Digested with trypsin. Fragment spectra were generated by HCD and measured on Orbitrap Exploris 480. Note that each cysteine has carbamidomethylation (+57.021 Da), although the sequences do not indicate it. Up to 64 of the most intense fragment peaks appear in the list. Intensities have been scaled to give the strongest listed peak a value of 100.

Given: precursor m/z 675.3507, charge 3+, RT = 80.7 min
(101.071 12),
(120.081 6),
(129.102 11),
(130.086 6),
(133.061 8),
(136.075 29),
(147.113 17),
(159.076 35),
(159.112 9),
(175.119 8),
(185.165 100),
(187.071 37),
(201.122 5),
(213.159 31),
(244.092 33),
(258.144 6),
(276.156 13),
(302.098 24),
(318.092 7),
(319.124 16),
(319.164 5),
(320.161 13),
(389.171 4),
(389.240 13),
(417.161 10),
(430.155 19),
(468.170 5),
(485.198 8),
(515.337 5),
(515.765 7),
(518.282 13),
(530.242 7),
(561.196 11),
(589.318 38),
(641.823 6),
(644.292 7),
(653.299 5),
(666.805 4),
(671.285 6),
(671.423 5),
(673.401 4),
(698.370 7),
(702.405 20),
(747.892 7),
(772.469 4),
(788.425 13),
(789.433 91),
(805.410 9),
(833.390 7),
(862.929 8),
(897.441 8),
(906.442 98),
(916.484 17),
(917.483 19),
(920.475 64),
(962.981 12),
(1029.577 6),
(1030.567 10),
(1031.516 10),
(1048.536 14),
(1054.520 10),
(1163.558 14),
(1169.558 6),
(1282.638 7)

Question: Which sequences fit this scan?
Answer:
1. VISDDVILDHAEREIGDK, 98%

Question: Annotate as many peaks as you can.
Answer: y1-H2O = 129.102; y1-NH3 = 130.086; y1 = 147.113; a2 = 185.165; b2 = 213.159; internal SDD = 318.092; y3 = 319.164; internal SDDV = 417.161; b5 = 530.242; y11++ = 641.823; y12++ = 698.370; y13++ = 747.892; y14++ = 805.410; y15++ = 862.929; y16-H2O++ = 897.441; y16++ = 906.442; y8 = 917.483; y17++ = 962.981; y9 = 1054.520; y10 = 1169.558; y11 = 1282.638
Probably mixed in: DADQMSIAEIEK [z=2] - b2 = 187.071; y2 = 276.156; b3 = 302.098; y3 = 389.240; b4 = 430.155; y4 = 518.282; b5 = 561.196; y5 = 589.318; y6 = 702.405; y7 = 789.433; y8 = 920.475; y9 = 1048.536; y10 = 1163.558